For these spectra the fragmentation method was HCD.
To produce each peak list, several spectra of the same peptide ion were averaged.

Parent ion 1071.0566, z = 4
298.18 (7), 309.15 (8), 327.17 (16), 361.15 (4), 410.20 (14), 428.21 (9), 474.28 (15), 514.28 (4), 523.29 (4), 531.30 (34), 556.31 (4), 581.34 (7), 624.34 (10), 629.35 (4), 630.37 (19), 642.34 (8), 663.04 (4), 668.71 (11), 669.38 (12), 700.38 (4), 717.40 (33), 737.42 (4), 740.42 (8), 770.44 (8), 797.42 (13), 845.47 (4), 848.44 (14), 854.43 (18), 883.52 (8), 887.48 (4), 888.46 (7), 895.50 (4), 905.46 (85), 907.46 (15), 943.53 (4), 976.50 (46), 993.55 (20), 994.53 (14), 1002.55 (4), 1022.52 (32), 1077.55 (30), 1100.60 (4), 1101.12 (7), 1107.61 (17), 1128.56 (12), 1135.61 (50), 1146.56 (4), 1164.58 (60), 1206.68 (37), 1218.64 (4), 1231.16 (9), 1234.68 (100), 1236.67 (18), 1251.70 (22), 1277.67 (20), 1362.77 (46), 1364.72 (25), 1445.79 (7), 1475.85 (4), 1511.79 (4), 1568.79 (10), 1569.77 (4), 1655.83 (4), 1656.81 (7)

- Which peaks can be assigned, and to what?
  {"1234.68": "b12", "905.46": "y8", "1164.58": "y11", "1135.61": "b11", "1362.77": "b13", "976.50": "y9", "1206.68": "a12", "531.30": "y4", "717.40": "y6", "1022.52": "b10", "1077.55": "y10", "1364.72": "y13", "1277.67": "y12", "993.55": "b19-H2O 2+", "630.37": "y5", "854.43": "b8", "1107.61": "a11", "327.17": "int. PTQ", "474.28": "y3", "994.53": "a10", "848.44": "y7", "797.42": "b7", "668.71": "b19 3+", "1568.79": "y15", "428.21": "int. PTQT", "1231.16": "b23-H2O 2+", "642.34": "int. PTQTLT", "309.15": "int. PTQ-H2O", "1101.12": "b21-NH3 2+", "581.34": "b5", "1656.81": "y16 iso1", "1002.55": "b19 2+", "1655.83": "y16", "1146.56": "y11-H2O", "895.50": "b17 2+", "1569.77": "y15 iso1", "514.28": "y4-NH3", "700.38": "y6-NH3", "361.15": "int. TAGM", "1511.79": "y14", "943.53": "b18-NH3 2+"}

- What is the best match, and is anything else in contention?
  Q[Gln->pyro-Glu]VTLRESGPALVKPTQTLTLTC[Carbamidomethyl]TFSGFSLSTAGMSVGWIR
How sure: firm, 99%

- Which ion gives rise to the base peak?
  m/z 1234.68 is b12: the first 12 residues (QVTLRESGPALV), charge 1+.

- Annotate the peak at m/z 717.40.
  That's y6 at m/z 717.40, in other words the last 6 residues (SVGWIR), charge 1+.

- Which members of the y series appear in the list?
  y3, y4, y5, y6, y7, y8, y9, y10, y11, y12, y13, y14, y15 and y16.